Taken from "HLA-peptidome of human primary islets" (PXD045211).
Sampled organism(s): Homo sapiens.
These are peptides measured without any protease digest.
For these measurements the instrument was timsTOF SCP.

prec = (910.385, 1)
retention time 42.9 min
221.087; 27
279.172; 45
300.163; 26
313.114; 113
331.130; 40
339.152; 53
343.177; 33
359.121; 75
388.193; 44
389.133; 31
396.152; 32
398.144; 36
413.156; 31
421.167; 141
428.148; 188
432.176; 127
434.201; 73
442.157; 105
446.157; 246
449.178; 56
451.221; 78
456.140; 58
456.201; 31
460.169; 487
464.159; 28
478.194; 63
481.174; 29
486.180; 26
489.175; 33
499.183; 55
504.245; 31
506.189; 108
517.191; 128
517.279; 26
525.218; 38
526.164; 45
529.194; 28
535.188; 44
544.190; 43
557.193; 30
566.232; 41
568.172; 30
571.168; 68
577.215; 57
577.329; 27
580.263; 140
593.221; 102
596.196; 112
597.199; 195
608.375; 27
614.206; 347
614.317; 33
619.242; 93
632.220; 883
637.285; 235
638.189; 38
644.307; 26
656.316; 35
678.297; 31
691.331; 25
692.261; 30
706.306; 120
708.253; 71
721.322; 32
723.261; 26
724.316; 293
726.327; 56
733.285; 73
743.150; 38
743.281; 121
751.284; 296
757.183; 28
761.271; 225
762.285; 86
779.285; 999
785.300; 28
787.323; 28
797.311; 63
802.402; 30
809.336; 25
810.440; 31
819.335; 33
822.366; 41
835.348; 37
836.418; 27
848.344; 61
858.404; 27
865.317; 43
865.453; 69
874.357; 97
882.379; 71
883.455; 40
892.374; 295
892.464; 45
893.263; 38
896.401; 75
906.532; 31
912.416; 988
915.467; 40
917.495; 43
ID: ADSGEGDFL, confident, 99%
Theoretical neutral mass: 909.3716 Da; Explained intensity: 51%; Bond coverage: 7 of 8; Protein's organism: Homo sapiens; Stretches of unproven order: A1-D2
Fragment matches: [(279.172, "y2"), (451.221, "y4"), (580.263, "y5"), (637.285, "y6"), (724.316, "y7"), (331.130, "b4"), (460.169, "b5"), (517.191, "b6"), (632.220, "b7"), (779.285, "b8"), (706.306, "y7-H2O"), (313.114, "b4-H2O"), (442.157, "b5-H2O"), (499.183, "b6-H2O"), (614.206, "b7-H2O"), (761.271, "b8-H2O"), (432.176, "a5"), (751.284, "a8"), (892.374, "precursor-H2O"), (359.121, "internal-GEGD"), (389.133, "internal-DSGE"), (762.285, "b8-H2O isotope")]